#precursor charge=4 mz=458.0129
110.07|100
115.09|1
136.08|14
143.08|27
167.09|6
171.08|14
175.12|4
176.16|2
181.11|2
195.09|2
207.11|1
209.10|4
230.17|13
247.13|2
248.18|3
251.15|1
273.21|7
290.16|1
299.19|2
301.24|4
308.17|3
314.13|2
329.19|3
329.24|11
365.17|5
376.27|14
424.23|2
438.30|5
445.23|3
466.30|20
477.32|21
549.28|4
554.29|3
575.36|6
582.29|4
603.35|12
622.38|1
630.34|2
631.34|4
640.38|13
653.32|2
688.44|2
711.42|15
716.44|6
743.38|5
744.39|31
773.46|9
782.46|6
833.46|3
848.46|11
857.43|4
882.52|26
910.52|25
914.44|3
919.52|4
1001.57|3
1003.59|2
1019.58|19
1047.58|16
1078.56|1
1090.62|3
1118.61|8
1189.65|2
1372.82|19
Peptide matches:
- (+229.16)-VHHLGHHAAYTK(+229.16) (0.99)
Mods: a TMT 6/10/11-plex tag on the N-terminus and a TMT 6/10/11-plex tag on K12
Chemical formula: C78[13C]8H131N23[15N]2O19
Calculated monoisotopic mass: 1828.0262 Da
Share of listed intensity explained: 74%
Bonds covered: 11 of 11
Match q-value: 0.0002
Protein's organism: Nematostella vectensis
Measured neutral mass: 1828.022 Da
Matched peaks: 110.07 -> Imm-H, 115.09 -> int(AA-CO), 136.08 -> Imm-Y, 143.08 -> int(AA), 167.09 -> int(GH-CO), 181.11 -> int(HA-CO), 195.09 -> int(GH), 209.10 -> int(HA), 230.17 -> tag ion, 251.15 -> int(HL), 301.24 -> a1, 308.17 -> int(HLG), 329.24 -> b1, 376.27 -> y1, 438.30 -> a2, 445.23 -> int(HHLG), 466.30 -> b2, 477.32 -> y2, 575.36 -> a3, 603.35 -> b3, 622.38 -> y3-H2O, 640.38 -> y3, 688.44 -> a4, 711.42 -> y4, 716.44 -> b4, 773.46 -> b5, 782.46 -> y5, 882.52 -> a6, 910.52 -> b6, 919.52 -> y6, 1019.58 -> a7, 1047.58 -> b7, 1090.62 -> a8, 1118.61 -> b8, 1189.65 -> b9

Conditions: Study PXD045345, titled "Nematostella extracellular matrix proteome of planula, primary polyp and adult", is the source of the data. Sample from Nematostella vectensis. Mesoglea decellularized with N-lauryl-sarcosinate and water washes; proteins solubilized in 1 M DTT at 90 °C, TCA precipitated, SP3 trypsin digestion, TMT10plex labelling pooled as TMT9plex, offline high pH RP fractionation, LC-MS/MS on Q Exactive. Experimental condition: material: decellularized mesoglea (extracellular matrix). Enzymatic digestion was performed using trypsin. What were the spectra measured on? Q Exactive.